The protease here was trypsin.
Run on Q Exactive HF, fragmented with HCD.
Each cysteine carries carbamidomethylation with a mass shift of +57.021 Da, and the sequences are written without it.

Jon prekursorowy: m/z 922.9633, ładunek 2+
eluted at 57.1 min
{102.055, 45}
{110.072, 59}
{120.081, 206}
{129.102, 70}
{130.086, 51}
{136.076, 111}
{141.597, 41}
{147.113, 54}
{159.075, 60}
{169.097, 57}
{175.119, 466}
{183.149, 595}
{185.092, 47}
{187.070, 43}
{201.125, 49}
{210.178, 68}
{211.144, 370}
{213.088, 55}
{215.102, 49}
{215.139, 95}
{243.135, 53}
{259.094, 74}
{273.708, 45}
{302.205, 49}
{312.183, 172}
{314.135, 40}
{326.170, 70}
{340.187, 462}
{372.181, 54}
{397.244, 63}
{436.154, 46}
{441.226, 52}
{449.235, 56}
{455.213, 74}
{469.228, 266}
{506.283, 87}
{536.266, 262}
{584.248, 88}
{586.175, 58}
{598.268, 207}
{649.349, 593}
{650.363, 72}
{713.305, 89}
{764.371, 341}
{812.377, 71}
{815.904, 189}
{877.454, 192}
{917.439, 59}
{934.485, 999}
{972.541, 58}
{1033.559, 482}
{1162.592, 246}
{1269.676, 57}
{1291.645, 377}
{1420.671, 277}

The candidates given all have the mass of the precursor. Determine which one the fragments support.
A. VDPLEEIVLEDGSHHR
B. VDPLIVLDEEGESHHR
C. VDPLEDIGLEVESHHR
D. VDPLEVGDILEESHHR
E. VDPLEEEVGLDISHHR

E
b and y ions matched to peaks: 9 for A, 7 for B, 9 for C, 8 for D and 15 for E.

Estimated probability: 99%
Peaks accounted for:
| m/z | ion |
|---|---|
| 102.055 | imm. E |
| 110.072 | imm. H |
| 175.119 | y1 |
| 183.149 | int PL-CO |
| 185.092 | int DP-CO |
| 211.144 | int PL |
| 213.088 | int DP |
| 215.102 | b2 |
| 215.139 | int LE-CO |
| 243.135 | int LE |
| 259.094 | int EE |
| 312.183 | y2 |
| 326.170 | int DPL |
| 340.187 | int PLE |
| 449.235 | y3 |
| 455.213 | int DPLE |
| 469.228 | int PLEE |
| 536.266 | y4 |
| 598.268 | int PLEEE |
| 649.349 | y5 |
| 764.371 | y6 |
| 812.377 | b7 |
| 815.904 | y14++ |
| 877.454 | y7 |
| 934.485 | y8 |
| 1033.559 | y9 |
| 1162.592 | y10 |
| 1291.645 | y11 |
| 1420.671 | y12 |